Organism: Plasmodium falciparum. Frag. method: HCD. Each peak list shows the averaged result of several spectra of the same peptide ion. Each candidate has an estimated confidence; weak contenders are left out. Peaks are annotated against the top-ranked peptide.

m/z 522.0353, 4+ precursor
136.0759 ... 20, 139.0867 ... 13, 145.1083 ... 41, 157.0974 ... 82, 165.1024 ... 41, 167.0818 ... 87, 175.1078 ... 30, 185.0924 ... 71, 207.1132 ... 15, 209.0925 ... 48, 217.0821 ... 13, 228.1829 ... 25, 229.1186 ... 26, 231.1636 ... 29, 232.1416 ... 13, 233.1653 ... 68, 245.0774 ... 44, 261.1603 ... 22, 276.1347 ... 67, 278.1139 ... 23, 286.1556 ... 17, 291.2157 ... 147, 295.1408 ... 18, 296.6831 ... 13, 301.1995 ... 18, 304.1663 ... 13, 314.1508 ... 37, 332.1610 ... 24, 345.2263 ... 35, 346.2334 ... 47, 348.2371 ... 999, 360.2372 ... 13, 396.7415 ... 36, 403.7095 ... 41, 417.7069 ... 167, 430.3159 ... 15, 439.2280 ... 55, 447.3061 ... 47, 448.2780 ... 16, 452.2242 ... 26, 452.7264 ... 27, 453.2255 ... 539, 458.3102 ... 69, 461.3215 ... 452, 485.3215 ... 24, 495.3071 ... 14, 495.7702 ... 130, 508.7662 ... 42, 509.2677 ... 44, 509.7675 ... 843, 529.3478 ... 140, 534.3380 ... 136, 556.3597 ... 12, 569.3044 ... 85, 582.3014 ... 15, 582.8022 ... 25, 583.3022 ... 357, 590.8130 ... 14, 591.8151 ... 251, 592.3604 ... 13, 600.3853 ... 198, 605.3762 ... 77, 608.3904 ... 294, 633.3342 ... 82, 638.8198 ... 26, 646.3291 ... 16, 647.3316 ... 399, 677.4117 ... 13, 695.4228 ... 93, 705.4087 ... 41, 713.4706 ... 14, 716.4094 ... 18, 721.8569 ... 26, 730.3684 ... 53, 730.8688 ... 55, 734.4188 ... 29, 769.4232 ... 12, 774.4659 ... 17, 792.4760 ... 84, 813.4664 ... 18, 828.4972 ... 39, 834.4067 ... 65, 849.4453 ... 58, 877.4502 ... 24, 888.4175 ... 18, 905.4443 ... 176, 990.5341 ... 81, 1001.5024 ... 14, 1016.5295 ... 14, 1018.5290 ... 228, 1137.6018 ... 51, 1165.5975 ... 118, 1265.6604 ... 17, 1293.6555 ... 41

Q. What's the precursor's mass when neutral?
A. M = (m/z − 1.00728) × 4 = 2084.112 Da.

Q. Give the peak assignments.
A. 291.2157 y1 +K[+144.1021]; 348.2371 y2 +G; 461.3215 y3 +L; 231.1636 y3 2+; 608.3904 y4 +F; 695.4228 y5 +S; 792.4760 y6 +P; 396.7415 y6 2+; 448.2780 b2 +[+144.1021]-FR; 834.4067 b5 +C[+57.0215]PE; 417.7069 b5 2+; 905.4443 b6 +A; 453.2255 b6 2+; 1018.5290 b7 +L; 509.7675 b7 2+; 1165.5975 b8 +F; 583.3022 b8 2+; 1293.6555 b9 +Q; 647.3316 b9 2+; 677.4117 y5-H2O; 774.4659 y6-H2O; 888.4175 b6-NH3; 1001.5024 b7-NH3; 638.8198 b9-NH3 2+; 730.3684 b11-H2O 2+; 877.4502 a6; 990.5341 a7; 1137.6018 a8; 1265.6604 a9; 157.0974 internal PS-CO; 167.0818 internal PS-H2O; 185.0924 internal PS; 233.1653 internal LF-CO; 261.1603 internal LF; 276.1347 internal FQ; 314.1508 internal PSF-H2O; 332.1610 internal PSF; 145.1083 tag ion; 730.8688 b11-H2O 2+ isotope

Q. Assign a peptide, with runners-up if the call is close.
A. [+144.1021]-FRC[+57.0215]PEALFQPSFLGK[+144.1021], 99%

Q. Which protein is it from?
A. Actin-1 (ACT1, Q8I4X0), residues 256 to 270.

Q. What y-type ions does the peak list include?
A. y1, y2, y3, y4, y5 and y6.

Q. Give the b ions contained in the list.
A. b2, b5, b6, b7, b8 and b9.

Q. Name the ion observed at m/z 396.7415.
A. The peak at m/z 396.7415 belongs to y6 2+, i.e. the last 6 residues (PSFLGK), charge 2+.